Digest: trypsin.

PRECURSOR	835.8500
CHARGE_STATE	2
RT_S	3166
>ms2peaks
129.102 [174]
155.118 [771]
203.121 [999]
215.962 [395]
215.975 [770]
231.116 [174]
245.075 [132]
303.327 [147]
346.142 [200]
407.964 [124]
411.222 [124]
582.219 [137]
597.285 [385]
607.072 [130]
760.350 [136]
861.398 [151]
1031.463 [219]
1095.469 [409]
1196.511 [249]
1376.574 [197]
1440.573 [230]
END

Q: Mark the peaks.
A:
y3	411.222
y5	597.285
y6	760.350
y7	861.398
y9	1095.469
y10	1196.511
y12	1440.573
b2	231.116
b3	346.142
y1-H2O	129.102
y9-CH4SO	1031.463
y12-CH4SO	1376.574
a2	203.121
internal DE	245.075

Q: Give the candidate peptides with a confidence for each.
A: VMDETSM[Oxidation]TYGETYK (99%)

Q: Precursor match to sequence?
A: +0.2 ppm, based on a calculated m/z of 835.8498.

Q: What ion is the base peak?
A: The identity of the m/z 203.121 peak is a2: the first 2 residues (VM), charge 1+, minus CO.

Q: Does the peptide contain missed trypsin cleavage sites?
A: There are none.